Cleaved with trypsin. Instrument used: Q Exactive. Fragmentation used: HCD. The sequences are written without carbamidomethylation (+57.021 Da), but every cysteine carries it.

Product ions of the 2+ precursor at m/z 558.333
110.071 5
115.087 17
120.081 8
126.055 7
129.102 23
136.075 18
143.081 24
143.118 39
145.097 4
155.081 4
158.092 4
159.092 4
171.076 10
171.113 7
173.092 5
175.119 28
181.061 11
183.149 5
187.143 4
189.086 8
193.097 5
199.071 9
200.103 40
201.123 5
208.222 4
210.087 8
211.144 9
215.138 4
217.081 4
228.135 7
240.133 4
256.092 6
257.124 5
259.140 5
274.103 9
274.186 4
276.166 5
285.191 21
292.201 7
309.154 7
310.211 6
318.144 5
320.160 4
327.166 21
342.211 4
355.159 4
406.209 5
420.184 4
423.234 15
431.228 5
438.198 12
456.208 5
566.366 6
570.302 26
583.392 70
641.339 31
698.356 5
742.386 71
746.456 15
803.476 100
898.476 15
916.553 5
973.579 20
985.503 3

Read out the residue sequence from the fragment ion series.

The precursor is at m/z 558.333, its charge is 2+, and its neutral mass is 1114.651 Da.

y fragments, read from the C-terminus, starting with one water and one proton (19.018):
y1 175.119: +156.101 = R
y2 274.186: +99.067 = V
y? 583.392: +309.206 = a gap of unknown composition
y? 746.456: +163.064 = Y
y? 803.476: +57.020 = G
y? 916.553: +113.077 = L/I
y? 973.579: +57.026 = G
The last y ion falls 142.08 short of MH+, which corresponds to maybe A + A

Series: b; read from: N-terminus; start: a proton (1.007):
b2 143.081: +142.074 = maybe A + A
b3 200.103: +57.022 = G

Sequence with mass gaps: <142.074>GLGY<309.206>VR. L stands for leucine or isoleucine, which have the same mass.

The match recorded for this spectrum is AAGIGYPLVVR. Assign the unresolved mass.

142.074 = AA (calculated 142.074)
309.206 = PLV (calculated 309.205)
The whole peptide comes to 1114.650 Da, against 1114.651 measured.

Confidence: confident
Annotated peaks:
ion	m/z
y1	175.119
y2	274.186
y5	583.392
y5(2+)	292.201
y6	746.456
y7	803.476
y8	916.553
y9	973.579
b2	143.081
b3	200.103
y1-NH3	158.092
y5-NH3	566.366
a2	115.087
int GI-CO	143.118
int GI	171.113
int PL-CO	183.149
int PL	211.144
int GIG	228.135
int PLV	310.211
int GYP	318.144
int IGYP	431.228
imm Y	136.075